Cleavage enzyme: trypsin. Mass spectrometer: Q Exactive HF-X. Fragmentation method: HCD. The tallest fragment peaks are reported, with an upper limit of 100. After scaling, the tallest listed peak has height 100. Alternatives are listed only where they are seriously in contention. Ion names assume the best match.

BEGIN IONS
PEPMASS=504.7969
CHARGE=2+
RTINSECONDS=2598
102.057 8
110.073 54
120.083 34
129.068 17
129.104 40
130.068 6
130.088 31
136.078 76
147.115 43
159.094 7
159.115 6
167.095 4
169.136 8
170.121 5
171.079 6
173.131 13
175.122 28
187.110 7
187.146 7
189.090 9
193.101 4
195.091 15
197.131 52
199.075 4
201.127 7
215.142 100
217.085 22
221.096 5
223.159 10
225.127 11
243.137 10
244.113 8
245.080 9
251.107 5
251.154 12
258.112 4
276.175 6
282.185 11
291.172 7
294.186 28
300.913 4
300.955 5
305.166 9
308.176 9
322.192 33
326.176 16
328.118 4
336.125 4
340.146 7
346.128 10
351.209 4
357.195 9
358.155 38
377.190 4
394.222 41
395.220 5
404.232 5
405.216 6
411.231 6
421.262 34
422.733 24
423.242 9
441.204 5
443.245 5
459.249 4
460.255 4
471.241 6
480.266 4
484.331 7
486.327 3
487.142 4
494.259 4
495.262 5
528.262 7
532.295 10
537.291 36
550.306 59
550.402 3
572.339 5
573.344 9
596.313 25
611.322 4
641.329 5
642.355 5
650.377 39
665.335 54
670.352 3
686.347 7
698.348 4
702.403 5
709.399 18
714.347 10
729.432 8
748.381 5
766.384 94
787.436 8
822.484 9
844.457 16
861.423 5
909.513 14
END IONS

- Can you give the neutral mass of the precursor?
  Taking the proton mass 1.00728 off the m/z and then multiplying by 2 gives 1007.579 Da.

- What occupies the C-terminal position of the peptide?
  Lysine (K)

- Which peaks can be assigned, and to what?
  129.104: y1-H2O, 130.088: y1-NH3, 136.078: imm(Y), 147.115: y1, 159.115: a2, 187.110: b2, 282.185: b3-H2O, 411.231: y3, 596.313: y5, 709.399: y6, 822.484: y7, 909.513: y8

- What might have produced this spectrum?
  #1 VSLLGQYTK (prob. 0.99)
Likely interfering peptide: YGHLGWFK [z=2] - 221.096: b2, 294.186: y2, 358.155: b3, 471.241: b4, 480.266: y3, 528.262: b5, 537.291: y4, 650.377: y5, 714.347: b6, 787.436: y6, 844.457: y7, 861.423: b7